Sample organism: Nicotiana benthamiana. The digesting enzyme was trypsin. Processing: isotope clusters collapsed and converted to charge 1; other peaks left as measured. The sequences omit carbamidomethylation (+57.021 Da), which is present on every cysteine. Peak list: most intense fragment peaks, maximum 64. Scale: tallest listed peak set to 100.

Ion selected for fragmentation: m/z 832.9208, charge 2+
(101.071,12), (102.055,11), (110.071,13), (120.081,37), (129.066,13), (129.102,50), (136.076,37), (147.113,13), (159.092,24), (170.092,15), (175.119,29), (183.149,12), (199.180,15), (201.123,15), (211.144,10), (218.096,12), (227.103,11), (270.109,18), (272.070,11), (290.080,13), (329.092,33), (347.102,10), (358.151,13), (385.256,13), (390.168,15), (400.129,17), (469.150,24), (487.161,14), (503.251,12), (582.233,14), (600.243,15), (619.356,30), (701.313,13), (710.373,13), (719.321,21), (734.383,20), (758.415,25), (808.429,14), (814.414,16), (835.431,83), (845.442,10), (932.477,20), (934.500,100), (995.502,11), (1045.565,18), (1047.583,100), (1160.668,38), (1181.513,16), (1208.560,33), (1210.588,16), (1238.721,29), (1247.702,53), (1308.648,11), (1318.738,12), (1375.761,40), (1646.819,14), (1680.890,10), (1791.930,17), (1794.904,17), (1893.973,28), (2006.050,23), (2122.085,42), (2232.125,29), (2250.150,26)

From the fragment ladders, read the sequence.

Precursor: m/z 832.9208; charge: 2+; neutral mass: 1663.827 Da.

y ladder from the C-terminus, baseline water + proton = 19.018:
y1 175.119: +156.101 = R
y3 385.256: +210.137 = a gap that may be L/I + P (this step gives no order)
y5 619.356: +234.100 = a gap that may be A + Y, or F + S, or H + P (this step gives no order)
y6 734.383: +115.027 = D
y7 835.431: +101.048 = T
y8 934.500: +99.069 = V
y9 1047.583: +113.083 = L/I
y10 1160.668: +113.085 = L/I
y11 1247.702: +87.034 = S
y12 1318.738: +71.036 = A
y13 1375.761: +57.023 = G
Delta mass, final y ion to intact peptide (MH+): 289.07 = a gap that may be C(+57.02) + E (this step gives no order)

b series, N-terminal end first, starting from the mass of a proton (1.007):
b2 290.080: +289.073 = a gap that may be C(+57.02) + E (this step gives no order)
b3 347.102: +57.022 = G

Reading, N- to C-terminus: (289.073 Da)GASLLVTD(234.100 Da)(210.137 Da)R (unresolved stretches are given as masses). Leu and Ile weigh the same, so both are written L.

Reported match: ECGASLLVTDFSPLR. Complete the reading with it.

289.073: EC[Carbamidomethyl], 289.073 by calculation
234.100: FS, 234.100 by calculation
210.137: PL, 210.137 by calculation
The whole peptide comes to 1663.824 Da, against 1663.827 measured.

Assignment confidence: 99%
Annotation: 101.071: int(GA-CO), 102.055: a1, 120.081: Imm-F, 129.066: int(GA), 175.119: y1, 183.149: int(PL-CO), 201.123: int(SL), 211.144: int(PL), 272.070: b2-H2O, 290.080: b2, 329.092: b3-H2O, 347.102: b3, 385.256: y3, 400.129: b4-H2O, 487.161: b5-H2O, 600.243: b6-H2O, 619.356: y5, 734.383: y6, 835.431: y7, 934.500: y8, 1047.583: y9, 1160.668: y10, 1247.702: y11, 1318.738: y12, 1375.761: y13